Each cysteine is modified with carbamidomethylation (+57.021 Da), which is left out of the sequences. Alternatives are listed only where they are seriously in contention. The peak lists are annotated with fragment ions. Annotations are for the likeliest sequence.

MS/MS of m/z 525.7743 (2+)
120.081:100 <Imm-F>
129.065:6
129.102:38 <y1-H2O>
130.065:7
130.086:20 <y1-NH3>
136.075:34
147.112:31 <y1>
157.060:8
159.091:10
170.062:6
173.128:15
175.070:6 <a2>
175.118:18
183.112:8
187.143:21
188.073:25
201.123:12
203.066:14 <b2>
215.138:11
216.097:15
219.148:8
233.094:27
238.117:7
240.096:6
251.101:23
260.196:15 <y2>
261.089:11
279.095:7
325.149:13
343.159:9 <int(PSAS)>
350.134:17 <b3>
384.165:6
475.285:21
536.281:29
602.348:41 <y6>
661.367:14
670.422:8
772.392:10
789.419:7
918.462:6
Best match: SDFVPSASIK
Posterior probability: 99%
Also possible: -
Modifications: none; Theoretical neutral mass: 1049.5393 Da; Precursor mass error: -5.0 ppm; Share of listed intensity explained: 42%; Backbone bonds with an ion: 5 of 9; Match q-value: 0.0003; Protein's organism: Mus musculus; Measured neutral mass: 1049.534 Da

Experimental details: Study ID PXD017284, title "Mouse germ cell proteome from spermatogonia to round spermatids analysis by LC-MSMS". Taxonomy: Mus musculus. Recorded for this sample: material: male germ cells; fraction: fraction 2. Peptides were generated by digestion with trypsin. Precursors were fragmented using HCD; instrument: Q Exactive HF.